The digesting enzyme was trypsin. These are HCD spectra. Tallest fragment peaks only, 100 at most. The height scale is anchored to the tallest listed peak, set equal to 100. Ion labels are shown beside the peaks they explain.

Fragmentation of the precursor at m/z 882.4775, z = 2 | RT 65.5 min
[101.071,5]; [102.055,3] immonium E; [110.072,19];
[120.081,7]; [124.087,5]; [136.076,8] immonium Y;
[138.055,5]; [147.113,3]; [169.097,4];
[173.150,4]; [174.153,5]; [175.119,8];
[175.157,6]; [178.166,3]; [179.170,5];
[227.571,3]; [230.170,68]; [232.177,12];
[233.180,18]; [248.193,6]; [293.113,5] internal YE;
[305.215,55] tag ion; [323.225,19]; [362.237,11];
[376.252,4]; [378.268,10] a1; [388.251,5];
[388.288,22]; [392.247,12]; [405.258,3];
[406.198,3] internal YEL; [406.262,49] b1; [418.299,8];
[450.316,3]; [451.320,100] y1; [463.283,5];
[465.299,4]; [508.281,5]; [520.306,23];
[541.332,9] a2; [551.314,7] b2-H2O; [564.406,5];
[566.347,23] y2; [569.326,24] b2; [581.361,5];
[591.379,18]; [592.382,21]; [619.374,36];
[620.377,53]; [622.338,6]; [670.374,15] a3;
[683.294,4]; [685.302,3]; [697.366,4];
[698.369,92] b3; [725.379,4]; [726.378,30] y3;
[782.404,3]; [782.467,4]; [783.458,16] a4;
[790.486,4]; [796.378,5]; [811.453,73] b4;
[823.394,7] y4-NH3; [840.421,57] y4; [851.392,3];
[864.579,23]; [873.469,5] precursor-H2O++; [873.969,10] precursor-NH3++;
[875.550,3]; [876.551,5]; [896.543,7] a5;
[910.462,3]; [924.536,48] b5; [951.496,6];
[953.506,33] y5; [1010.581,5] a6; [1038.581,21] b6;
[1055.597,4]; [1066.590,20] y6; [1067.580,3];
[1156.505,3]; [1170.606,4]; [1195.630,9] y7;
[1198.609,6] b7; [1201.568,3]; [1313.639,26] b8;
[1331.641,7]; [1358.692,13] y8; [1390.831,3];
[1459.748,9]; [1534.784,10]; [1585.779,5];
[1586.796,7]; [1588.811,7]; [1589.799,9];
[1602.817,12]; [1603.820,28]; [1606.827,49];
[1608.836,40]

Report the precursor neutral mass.
Taking the proton mass 1.00728 off the m/z and then multiplying by 2 gives 1762.940 Da.

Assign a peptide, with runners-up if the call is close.
1) (tmtpro)-TYELLNC(cam)DK(tmtpro), secure

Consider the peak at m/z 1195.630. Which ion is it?
That's y7 at m/z 1195.630, in other words the last 7 residues (ELLNCDK), charge 1+.

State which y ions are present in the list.
y1, y2, y3, y4, y5, y6, y7 and y8.

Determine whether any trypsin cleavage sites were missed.
There are none.

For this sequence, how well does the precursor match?
Using the theoretical m/z of 882.4783, one obtains an error of -0.9 ppm.